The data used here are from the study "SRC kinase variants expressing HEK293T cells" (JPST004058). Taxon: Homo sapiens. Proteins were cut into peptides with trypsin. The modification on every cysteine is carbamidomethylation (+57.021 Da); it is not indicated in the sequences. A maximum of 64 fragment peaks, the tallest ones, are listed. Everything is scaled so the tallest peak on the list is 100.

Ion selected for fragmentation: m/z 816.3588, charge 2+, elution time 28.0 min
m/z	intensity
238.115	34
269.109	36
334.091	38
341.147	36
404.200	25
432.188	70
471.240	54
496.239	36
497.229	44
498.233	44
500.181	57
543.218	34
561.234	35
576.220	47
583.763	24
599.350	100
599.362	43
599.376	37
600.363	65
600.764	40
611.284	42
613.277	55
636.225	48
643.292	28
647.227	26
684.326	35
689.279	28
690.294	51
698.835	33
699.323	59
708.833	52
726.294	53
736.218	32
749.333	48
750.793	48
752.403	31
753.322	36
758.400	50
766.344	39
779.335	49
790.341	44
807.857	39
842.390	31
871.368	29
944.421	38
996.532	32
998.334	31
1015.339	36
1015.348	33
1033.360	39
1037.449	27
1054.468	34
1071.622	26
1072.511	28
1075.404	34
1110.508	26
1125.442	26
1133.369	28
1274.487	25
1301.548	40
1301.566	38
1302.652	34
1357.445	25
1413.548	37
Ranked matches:
- GCLTEQTY(ph)PEVVR - 0.99
Molecular formula: C66H107N18O26PS
Theoretical neutral mass: 1630.7062 Da
Precursor mass error: -1.9 ppm
Matched intensity: 28%
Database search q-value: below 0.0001
Protein match: Serine/threonine-protein phosphatase 2A 56 kDa regulatory subunit epsilon isoform (PPP2R5E, Q16537)
Protein positions: 105-117
Neutral mass: 1630.703 Da
Annotated peaks: b4 = 432.188 | b5-H2O = 543.218 | b5 = 561.234 | y5 = 599.350 | y9(2+) = 600.764 | b6 = 689.279 | y11-H2O(2+) = 698.835 | y11-NH3(2+) = 699.323 | y12-NH3(2+) = 779.335 | b7 = 790.341 | precursor-NH3(2+) = 807.857 | y6 = 842.390 | b8-H2O = 1015.348 | b8 = 1033.360 | y8-NH3 = 1054.468 | y10 = 1301.566